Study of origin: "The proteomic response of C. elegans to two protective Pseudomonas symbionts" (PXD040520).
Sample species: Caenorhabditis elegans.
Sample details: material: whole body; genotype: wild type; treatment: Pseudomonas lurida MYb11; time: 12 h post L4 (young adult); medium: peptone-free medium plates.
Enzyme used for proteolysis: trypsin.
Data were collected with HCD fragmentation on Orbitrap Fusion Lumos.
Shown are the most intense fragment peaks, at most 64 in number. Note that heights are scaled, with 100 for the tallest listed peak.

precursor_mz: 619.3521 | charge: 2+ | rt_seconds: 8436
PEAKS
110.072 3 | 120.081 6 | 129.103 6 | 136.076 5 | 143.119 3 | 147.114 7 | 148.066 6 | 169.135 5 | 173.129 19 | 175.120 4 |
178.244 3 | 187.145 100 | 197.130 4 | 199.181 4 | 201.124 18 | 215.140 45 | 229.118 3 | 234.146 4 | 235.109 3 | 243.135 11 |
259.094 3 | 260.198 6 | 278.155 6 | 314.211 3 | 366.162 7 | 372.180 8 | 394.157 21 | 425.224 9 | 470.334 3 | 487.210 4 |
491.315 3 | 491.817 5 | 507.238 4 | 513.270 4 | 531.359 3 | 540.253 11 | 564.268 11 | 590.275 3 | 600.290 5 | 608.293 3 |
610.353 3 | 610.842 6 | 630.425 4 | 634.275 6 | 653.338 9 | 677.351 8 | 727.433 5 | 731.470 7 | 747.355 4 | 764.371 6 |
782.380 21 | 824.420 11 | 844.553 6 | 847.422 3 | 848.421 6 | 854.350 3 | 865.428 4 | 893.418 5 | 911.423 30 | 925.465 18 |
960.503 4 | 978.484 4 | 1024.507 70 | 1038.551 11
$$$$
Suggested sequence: C[+39.9949]LHLTVGTLLK
Confidence: likely, 75%
Neutral mass: 1236.690 Da
Interpreted peaks: 110.07 [imm(H)], 129.10 [y1-18], 147.11 [y1], 260.20 [y2], 366.16 [a3], 394.16 [b3], 491.32 [y9^2], 507.24 [b4], 531.36 [y5], 590.28 [b5-18], 608.29 [b5], 610.35 [precursor-18^2], 610.84 [precursor-17^2], 630.43 [y6], 731.47 [y7], 764.37 [b7], 844.55 [y8], 847.42 [b8-18], 865.43 [b8], 960.50 [b9-18]